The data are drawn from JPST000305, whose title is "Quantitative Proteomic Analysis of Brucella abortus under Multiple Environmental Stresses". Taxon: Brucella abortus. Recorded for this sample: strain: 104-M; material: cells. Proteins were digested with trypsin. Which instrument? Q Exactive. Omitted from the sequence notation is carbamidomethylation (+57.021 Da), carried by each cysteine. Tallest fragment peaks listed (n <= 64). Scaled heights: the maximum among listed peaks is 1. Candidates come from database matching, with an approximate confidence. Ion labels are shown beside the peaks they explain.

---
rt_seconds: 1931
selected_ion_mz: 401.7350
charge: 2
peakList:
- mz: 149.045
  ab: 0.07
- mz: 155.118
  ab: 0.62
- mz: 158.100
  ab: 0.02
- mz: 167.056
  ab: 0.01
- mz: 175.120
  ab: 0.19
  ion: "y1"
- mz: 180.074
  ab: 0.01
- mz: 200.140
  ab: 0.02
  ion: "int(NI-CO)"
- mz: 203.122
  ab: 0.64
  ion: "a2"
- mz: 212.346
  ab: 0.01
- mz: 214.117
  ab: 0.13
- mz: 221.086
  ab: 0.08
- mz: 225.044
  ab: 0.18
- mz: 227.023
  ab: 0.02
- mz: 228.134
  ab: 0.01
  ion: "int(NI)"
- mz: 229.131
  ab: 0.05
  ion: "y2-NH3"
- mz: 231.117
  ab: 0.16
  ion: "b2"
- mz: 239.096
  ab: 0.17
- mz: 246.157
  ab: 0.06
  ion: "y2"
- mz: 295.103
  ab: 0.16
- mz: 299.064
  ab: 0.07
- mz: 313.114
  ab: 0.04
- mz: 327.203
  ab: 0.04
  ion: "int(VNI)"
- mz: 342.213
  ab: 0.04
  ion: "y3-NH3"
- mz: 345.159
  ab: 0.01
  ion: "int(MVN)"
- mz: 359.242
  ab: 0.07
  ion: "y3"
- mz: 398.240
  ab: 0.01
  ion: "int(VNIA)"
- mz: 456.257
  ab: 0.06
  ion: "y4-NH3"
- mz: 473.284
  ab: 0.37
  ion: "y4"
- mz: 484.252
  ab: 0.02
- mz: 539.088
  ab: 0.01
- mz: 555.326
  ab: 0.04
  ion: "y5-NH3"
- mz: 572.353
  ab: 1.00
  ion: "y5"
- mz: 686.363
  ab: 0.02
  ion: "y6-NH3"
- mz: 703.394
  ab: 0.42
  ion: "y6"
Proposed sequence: VMVNIAR
Estimated confidence: 0.99
Elemental formula: C34H63N11O9S; Calculated monoisotopic mass: 801.4531 Da; Share of listed intensity explained: 67%; Cleavages seen: 6 of 6; Protein's organism: Brucella abortus; Residues the ladder does not order: none